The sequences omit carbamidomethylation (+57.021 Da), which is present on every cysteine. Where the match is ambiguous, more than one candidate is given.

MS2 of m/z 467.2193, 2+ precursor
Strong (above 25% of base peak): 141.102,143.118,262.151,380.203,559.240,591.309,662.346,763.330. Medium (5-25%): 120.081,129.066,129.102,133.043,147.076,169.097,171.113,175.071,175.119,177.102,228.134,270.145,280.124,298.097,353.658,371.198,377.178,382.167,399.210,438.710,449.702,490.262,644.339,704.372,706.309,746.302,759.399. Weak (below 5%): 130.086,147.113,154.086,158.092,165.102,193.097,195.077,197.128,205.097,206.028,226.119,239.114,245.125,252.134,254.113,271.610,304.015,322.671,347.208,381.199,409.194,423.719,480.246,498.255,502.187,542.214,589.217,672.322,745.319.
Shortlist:
  GLGFCHSR: fairly high, 90%
PTMs: only the fixed ones
Formula: C39H60N14O11S
Calculated monoisotopic mass: 932.4287 Da
Error: -4.9 ppm
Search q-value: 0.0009
Protein: Cyclin-dependent kinase 5 (CDK5, Q00535)
Order not fixed by the main ion series: none
Annotation: 120.081 (immonium F), 133.043 (immonium C(cam)), 143.118 (a2), 158.092 (y1-NH3), 171.113 (b2), 175.119 (y1), 177.102 (internal-GF-CO), 205.097 (internal-GF), 228.134 (b3), 245.125 (y2-NH3), 262.151 (y2), 271.610 (y4-NH3 2+), 280.124 (y4 2+), 298.097 (internal-CH), 353.658 (y5 2+), 381.199 (y3-H2O), 382.167 (y6 2+), 399.210 (y3), 438.710 (y7 2+), 502.187 (internal-GFCH), 542.214 (y4-NH3), 559.240 (y4), 706.309 (y5), 745.319 (y6-H2O), 746.302 (y6-NH3), 763.330 (y6)

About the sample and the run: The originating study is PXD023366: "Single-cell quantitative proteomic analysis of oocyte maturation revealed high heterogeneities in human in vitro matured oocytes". The sample was obtained from Homo sapiens. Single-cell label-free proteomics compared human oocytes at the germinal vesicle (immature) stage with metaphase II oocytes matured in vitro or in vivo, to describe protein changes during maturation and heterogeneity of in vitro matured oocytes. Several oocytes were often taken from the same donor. Proteins were digested with trypsin. Instrument: Q Exactive HF; fragmentation: HCD.